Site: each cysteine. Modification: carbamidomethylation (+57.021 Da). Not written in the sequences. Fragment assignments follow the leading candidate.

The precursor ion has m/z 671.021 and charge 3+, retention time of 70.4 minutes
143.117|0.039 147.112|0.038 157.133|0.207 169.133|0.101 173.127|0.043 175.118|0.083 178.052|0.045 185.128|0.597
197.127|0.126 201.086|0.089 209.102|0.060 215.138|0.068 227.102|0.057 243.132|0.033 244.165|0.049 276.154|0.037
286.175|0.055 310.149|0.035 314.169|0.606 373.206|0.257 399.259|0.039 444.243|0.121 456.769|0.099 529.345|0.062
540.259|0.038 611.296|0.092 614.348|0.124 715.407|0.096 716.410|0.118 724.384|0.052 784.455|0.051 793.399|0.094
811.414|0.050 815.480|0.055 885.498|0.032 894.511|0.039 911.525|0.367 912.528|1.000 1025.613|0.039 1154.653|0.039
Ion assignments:
147.11  y(1) +K
276.15  y(2) +E
373.21  y(3) +P
444.24  y(4) +A
614.35  y(6) +GI
784.46  y(8) +GI
885.50  y(9) +T
209.10  b(2) +AH
310.15  b(3) +T
540.26  b(5) +VM
611.30  b(6) +A
724.38  b(7) +L
811.41  b(8) +S
793.40  b(8)-H2O
Shortlist:
* AHTVMALSISDTGIGIAPEK (confidence 99%)
Modified residues: none
Explained intensity: 21%
Source protein: histidine kinase (NITMOv2_2703, A0A0K2GE31)
Residues: 1586-1605

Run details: Sample species: Nitrospira moscoviensis. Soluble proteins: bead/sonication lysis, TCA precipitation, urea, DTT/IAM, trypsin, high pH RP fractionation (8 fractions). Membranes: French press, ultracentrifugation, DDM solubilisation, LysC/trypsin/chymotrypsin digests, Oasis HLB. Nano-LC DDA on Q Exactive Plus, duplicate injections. Protein cleavage by trypsin.